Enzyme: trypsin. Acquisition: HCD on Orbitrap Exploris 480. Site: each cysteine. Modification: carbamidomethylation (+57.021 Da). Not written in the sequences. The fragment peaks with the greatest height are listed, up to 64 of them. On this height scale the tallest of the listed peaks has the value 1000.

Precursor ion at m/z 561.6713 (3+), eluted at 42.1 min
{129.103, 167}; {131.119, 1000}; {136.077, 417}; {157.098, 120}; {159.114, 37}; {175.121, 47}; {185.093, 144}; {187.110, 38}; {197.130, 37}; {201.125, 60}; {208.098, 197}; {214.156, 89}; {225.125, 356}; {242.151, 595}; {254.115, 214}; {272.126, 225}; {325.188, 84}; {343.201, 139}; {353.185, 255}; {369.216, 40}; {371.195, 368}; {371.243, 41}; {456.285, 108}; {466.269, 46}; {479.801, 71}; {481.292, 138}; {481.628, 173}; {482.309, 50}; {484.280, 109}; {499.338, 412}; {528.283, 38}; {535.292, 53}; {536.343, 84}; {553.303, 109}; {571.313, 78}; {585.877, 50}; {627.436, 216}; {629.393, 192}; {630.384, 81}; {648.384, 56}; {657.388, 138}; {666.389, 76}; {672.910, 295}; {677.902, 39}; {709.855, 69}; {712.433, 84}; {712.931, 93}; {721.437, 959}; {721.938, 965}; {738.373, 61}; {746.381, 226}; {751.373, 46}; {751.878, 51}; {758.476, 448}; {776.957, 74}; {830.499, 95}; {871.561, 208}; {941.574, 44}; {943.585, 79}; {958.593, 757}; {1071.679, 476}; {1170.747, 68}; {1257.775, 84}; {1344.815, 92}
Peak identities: 129.103 [y1-18] | 157.098 [internal-PS-28] | 159.114 [internal-SV-28] | 185.093 [internal-PS] | 187.110 [internal-SV] | 197.130 [internal-PV] | 201.125 [internal-IS] | 214.156 [a2] | 225.125 [b2-17] | 242.151 [b2] | 254.115 [internal-PSS-18] | 272.126 [internal-PSS] | 371.195 [internal-PSSV] | 479.801 [y8^2] | 481.292 [y13^3] | 481.628 [y13^3 M+1] | 482.309 [y4-17] | 484.280 [internal-PSSVI] | 499.338 [y4] | 536.343 [y9^2] | 571.313 [internal-PSSVIS] | 585.877 [y10^2] | 627.436 [y5] | 629.393 [y11^2] | 672.910 [y12^2] | 712.433 [y13-18^2] | 712.931 [y13-18^2 M+1] | 721.437 [y13^2] | 721.938 [y13^2 M+1] | 758.476 [y6] | 776.957 [y14-17^2] | 871.561 [y7] | 941.574 [y8-17] | 958.593 [y8] | 1071.679 [y9] | 1170.747 [y10] | 1257.775 [y11] | 1344.815 [y12]
Assignment: LQPSSVISIMKPVRK (almost certain, 99%)
PTMs: none
Elemental formula: C75H135N21O20S
Bonds covered: 10 of 14
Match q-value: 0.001
Cleavage: one end was not made by the enzyme
Order not fixed by the main ion series: L1-Q2, P12-K15